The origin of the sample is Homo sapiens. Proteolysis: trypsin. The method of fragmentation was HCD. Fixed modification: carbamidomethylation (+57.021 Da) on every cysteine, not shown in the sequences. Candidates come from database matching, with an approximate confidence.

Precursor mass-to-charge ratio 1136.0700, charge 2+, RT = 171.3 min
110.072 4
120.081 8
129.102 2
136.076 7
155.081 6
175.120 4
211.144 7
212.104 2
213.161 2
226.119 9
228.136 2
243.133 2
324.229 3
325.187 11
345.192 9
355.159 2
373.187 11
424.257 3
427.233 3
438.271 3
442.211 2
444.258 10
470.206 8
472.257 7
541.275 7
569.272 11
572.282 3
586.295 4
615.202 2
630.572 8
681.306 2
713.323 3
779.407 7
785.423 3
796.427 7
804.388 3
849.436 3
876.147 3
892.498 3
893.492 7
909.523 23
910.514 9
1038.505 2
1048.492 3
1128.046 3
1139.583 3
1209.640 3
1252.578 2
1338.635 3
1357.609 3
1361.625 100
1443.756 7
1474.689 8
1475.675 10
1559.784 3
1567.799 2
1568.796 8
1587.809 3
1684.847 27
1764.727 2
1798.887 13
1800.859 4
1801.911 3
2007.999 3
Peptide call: GPAFVNPLIPESPEEEELFR as its M+1 isotope [probable]
Formula: C104H156N24O33
Theoretical neutral mass: 2269.1267 Da
Backbone bonds with an ion: 10 of 19
Protein: Acyl-coenzyme A thioesterase 9, mitochondrial (ACOT9, Q9Y305)
Position in protein: 212-231
Organism: Homo sapiens
Order taken from the database: G1-P2, P10-S12, P13-F19
Peak labels: 120.08 (imm(F)) | 155.08 (b(2)) | 175.12 (y(1)) | 211.14 (internal PL) | 212.10 (internal NP) | 226.12 (b(3)) | 243.13 (internal EL) | 324.23 (internal PLI) | 325.19 (internal NPL) | 345.19 (a(4)) | 373.19 (b(4)) | 424.26 (internal VNPL) | 438.27 (internal NPLI) | 444.26 (a(5)) | 472.26 (b(5)) | 569.27 (b(6)-NH3) | 586.30 (b(6)) | 681.31 (y(11) 2+) | 779.41 (b(8)-NH3) | 796.43 (b(8)) | 804.39 (y(6)-H2O) | 892.50 (b(9)-NH3) | 909.52 (b(9)) | 1048.49 (y(8)) | 1361.63 (y(11)) | 1474.69 (y(12)) | 1559.78 (b(15)-H2O) | 1587.81 (y(13)) | 1684.85 (y(14)) | 1798.89 (y(15))